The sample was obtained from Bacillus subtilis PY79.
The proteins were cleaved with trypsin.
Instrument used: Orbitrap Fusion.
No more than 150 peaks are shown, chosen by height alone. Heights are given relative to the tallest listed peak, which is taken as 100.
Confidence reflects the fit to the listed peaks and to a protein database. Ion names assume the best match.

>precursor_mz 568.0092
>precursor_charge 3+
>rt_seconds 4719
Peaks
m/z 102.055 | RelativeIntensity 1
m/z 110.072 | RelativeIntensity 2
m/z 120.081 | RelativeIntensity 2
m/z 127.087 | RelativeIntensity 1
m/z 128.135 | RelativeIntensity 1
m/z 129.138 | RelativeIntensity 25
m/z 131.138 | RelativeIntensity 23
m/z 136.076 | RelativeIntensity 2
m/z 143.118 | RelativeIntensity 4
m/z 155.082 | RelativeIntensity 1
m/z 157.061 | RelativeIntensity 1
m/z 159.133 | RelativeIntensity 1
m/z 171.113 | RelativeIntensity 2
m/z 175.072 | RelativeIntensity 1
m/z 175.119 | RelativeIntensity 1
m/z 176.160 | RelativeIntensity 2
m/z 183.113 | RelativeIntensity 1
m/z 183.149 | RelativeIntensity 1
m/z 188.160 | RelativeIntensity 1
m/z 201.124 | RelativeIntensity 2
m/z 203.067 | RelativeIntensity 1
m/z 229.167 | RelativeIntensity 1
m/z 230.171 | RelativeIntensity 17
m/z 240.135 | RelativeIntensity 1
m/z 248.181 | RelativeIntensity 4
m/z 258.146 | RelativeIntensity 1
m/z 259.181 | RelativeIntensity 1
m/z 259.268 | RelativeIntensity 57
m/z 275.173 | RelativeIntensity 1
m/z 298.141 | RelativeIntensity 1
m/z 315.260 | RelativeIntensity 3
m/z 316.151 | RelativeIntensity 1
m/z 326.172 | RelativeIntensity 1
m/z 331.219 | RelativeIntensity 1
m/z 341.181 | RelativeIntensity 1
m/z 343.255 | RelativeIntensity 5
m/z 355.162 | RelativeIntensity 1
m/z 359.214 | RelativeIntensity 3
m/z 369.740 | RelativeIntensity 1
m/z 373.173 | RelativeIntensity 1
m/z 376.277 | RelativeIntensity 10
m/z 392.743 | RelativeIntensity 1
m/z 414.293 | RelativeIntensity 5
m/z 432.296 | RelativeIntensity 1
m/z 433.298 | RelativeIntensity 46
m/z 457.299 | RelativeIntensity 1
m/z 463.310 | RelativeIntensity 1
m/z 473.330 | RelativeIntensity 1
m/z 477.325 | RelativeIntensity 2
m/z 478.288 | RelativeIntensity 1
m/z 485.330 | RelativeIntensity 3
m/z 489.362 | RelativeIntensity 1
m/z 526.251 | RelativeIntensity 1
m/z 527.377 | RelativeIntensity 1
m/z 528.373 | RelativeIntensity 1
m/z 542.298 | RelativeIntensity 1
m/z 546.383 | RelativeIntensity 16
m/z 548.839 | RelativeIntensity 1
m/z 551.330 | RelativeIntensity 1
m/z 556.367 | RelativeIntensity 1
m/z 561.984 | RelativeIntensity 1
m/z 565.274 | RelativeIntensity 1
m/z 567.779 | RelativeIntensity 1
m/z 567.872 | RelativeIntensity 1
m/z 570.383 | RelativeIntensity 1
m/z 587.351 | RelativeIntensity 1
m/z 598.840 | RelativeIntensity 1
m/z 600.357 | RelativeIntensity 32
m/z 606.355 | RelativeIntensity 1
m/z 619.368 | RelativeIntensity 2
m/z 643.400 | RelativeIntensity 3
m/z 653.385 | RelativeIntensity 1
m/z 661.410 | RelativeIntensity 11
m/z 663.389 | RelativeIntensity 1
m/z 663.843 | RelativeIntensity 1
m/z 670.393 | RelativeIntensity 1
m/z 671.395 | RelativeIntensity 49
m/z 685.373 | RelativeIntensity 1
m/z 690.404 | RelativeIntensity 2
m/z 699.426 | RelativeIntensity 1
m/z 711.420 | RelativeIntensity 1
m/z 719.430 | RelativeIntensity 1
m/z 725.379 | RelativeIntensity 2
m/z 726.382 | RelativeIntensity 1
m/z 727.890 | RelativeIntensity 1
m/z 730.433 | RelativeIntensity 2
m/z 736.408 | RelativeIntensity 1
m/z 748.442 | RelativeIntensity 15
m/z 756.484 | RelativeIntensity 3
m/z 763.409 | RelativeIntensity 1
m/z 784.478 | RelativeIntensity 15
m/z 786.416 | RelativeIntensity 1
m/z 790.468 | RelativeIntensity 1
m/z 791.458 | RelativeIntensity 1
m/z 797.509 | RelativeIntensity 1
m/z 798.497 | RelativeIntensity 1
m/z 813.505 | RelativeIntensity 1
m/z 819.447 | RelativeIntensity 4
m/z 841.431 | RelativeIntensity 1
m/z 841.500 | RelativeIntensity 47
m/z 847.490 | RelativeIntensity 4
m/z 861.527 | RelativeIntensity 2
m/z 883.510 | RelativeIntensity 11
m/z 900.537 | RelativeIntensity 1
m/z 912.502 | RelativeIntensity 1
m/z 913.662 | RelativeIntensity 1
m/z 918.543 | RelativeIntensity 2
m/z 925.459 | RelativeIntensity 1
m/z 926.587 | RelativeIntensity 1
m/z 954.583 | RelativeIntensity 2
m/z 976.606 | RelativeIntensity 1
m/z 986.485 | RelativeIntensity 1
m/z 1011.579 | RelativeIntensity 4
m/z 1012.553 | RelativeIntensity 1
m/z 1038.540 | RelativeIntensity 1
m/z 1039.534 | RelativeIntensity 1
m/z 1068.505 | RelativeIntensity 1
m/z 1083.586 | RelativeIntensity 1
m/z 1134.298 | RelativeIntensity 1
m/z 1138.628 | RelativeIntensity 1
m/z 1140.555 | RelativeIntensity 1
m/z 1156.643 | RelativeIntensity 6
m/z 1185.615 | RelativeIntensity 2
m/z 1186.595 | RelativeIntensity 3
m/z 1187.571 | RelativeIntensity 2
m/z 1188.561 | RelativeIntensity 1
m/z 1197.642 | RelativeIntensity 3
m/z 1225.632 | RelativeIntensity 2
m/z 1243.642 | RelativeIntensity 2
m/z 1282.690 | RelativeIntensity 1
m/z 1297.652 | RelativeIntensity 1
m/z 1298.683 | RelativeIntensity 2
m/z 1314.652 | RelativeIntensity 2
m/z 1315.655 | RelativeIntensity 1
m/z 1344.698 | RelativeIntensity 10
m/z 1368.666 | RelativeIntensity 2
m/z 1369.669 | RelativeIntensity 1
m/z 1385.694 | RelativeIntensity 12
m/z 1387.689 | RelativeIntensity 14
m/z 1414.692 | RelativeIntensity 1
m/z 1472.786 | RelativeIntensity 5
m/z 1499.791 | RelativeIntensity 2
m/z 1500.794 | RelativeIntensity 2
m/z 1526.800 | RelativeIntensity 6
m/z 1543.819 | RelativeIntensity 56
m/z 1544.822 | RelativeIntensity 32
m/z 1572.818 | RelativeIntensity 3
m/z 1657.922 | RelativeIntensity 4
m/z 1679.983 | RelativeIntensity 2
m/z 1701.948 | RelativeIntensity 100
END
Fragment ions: 376.277 is y_1 +K(+229.16), 433.298 is y_2 +G, 546.383 is y_3 +I, 661.410 is y_4 +D, 748.442 is y_5 +S, 861.527 is y_6 +L, 918.543 is y_7 +G, 343.255 is b_1 +(+229.16)-I, 414.293 is b_2 +A, 485.330 is b_3 +A, 600.357 is b_4 +D, 671.395 is b_5 +A, 784.478 is b_6 +L, 841.500 is b_7 +G, 954.583 is b_8 +L, 1156.643 is b_10 +SD, 528.373 is y_3-H2O, 643.400 is y_4-H2O, 730.433 is y_5-H2O, 900.537 is y_7-H2O, 653.385 is b_5-H2O, 1138.628 is b_10-H2O, 315.260 is a_1, 756.484 is a_6, 813.505 is a_7, 926.587 is a_8, 143.118 is internal LG-CO, 171.113 is internal LG, 175.072 is internal SD-CO, 183.113 is internal LS-H2O, 201.124 is internal LS, 203.067 is internal SD, 240.135 is internal GLS-H2O, 258.146 is internal GLS, 298.141 is internal LSD-H2O, 316.151 is internal LSD, 373.173 is internal GLSD, 230.171 is cleaved tag, 128.135 is reporter ion, 129.138 is reporter ion, 131.138 is reporter ion
Sequences that fit:
- (+229.16)-IAADALGLSDIGK(+229.16) (prob. 99%)
Modifications: a TMT 6/10/11-plex tag on the N-terminus and a TMT 6/10/11-plex tag on K13; Formula: C70[13C]8H134N16[15N]2O23; Mass error: -1.2 ppm; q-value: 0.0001; Protein match: Uncharacterized protein YvbH (yvbH, O32245); Order not shown by the fragments: none